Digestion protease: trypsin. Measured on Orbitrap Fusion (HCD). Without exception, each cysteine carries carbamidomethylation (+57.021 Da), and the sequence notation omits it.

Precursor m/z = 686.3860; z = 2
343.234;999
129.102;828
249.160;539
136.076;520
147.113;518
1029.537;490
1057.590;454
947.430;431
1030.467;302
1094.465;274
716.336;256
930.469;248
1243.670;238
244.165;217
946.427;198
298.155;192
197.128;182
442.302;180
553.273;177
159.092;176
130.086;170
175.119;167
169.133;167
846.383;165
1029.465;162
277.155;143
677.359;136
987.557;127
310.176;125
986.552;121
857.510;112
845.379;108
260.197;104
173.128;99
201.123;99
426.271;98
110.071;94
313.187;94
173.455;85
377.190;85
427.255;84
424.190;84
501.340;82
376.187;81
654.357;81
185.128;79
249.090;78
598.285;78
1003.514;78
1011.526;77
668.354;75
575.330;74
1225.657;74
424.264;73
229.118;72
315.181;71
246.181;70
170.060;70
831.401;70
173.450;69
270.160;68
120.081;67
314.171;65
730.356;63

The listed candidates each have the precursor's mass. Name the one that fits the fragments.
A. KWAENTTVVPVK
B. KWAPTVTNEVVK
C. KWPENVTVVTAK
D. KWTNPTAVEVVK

Option A, KWAENTTVVPVK.

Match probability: 99%
Ions assigned:
m/z 147.113: y(1)
m/z 246.181: y(2)
m/z 343.234: y(3)
m/z 442.302: y(4)
m/z 857.510: y(8)
m/z 986.552: y(9)
m/z 1057.590: y(10)
m/z 1243.670: y(11)
m/z 315.181: b(2)
m/z 730.356: b(6)
m/z 831.401: b(7)
m/z 930.469: b(8)
m/z 1029.537: b(9)
m/z 1225.657: b(11)
m/z 129.102: y(1)-H2O
m/z 130.086: y(1)-NH3
m/z 298.155: b(2)-NH3
m/z 1011.526: b(9)-H2O
m/z 159.092: imm. W
m/z 987.557: y(9) M+1